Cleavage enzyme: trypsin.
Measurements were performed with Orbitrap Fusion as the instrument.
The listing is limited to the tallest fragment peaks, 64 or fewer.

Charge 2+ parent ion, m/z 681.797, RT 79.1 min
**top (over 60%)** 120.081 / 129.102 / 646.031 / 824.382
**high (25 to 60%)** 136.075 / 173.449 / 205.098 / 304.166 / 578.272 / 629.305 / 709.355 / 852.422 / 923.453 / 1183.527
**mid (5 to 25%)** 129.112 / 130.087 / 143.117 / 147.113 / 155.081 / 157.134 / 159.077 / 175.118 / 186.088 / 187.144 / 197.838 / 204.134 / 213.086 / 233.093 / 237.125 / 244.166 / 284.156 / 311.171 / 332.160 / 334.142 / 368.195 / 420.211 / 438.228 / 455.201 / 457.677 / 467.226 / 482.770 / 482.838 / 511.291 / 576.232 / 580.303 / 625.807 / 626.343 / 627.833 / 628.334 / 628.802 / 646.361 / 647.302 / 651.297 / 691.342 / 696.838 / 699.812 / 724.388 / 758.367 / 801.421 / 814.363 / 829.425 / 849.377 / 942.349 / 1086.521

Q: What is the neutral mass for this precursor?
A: 1361.579 Da, from (m/z − 1.00728) × 2.

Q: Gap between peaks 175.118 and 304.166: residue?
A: Here the gap is 129.048, a match for glutamate (E) with its residue mass of 129.043.

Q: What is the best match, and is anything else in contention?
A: [Acetyl]-M[Oxidation]SYVDEIYER 99%

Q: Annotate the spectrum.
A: imm. Y (136.075); y1 (175.118); b2-CH4SO (213.086); y2 (304.166); y3 (467.226); y9-H2O^2 (578.272); y4 (580.303); y5-H2O (691.342); y5 (709.355); y6 (824.382); y7 (923.453); y8 (1086.521)

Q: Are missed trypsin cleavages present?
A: None present.

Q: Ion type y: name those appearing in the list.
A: y1, y2, y3, y4, y5, y6, y7 and y8.

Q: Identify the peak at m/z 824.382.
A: That peak, m/z 824.382, is y6: the last 6 residues (DEIYER), charge 1+.